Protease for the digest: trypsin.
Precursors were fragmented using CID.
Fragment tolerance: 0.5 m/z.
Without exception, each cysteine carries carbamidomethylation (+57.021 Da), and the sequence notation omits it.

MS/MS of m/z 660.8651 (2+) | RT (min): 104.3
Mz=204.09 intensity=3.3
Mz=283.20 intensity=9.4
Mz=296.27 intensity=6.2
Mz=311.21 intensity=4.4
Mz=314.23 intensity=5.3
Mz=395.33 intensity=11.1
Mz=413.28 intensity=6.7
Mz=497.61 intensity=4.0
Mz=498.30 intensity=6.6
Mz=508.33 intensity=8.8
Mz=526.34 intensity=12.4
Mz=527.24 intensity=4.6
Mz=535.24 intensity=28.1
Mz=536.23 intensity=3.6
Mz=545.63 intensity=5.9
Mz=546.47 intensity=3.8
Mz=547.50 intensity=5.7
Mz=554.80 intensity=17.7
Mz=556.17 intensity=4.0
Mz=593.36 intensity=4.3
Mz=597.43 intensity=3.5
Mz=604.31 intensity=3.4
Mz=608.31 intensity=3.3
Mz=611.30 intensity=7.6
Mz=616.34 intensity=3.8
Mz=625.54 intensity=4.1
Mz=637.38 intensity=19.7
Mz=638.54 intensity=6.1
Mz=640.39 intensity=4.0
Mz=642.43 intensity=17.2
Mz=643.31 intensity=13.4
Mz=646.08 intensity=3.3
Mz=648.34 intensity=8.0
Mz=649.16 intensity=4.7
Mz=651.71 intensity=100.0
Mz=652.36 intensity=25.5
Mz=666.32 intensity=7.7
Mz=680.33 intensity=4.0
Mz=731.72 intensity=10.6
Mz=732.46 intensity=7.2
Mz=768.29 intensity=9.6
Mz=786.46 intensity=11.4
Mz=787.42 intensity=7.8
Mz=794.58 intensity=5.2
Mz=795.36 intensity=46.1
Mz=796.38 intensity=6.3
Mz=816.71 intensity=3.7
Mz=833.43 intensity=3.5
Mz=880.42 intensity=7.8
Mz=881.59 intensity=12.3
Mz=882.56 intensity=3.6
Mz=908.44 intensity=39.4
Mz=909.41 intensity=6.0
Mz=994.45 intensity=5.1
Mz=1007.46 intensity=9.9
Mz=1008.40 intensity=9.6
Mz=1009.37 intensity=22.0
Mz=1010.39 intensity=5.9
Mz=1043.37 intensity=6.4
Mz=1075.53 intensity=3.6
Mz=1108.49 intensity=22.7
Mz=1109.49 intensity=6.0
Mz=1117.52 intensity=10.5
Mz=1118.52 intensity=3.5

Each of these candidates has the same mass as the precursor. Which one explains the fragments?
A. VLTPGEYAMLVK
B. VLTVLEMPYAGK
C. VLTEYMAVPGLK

Answer: B, VLTVLEMPYAGK. Series b and y, matched ions: 7 for A, 14 for B and 5 for C.

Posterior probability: 99%
Peak assignments: 204.09 (y2) | 296.27 (b3-H2O) | 314.23 (b3) | 395.33 (b4-H2O) | 413.28 (b4) | 498.30 (a5) | 508.33 (b5-H2O) | 526.34 (b5) | 527.24 (b5 13C) | 535.24 (y5) | 536.23 (y5 13C) | 554.80 (y10++) | 611.30 (y11++) | 637.38 (b6-H2O) | 638.54 (b6-H2O 13C) | 651.71 (p-H2O++) | 666.32 (y6) | 786.46 (b7) | 795.36 (y7) | 796.38 (y7 13C) | 908.44 (y8) | 909.41 (y8 13C) | 1007.46 (y9) | 1108.49 (y10) | 1109.49 (y10 13C) | 1117.52 (b10) | 1118.52 (b10 13C)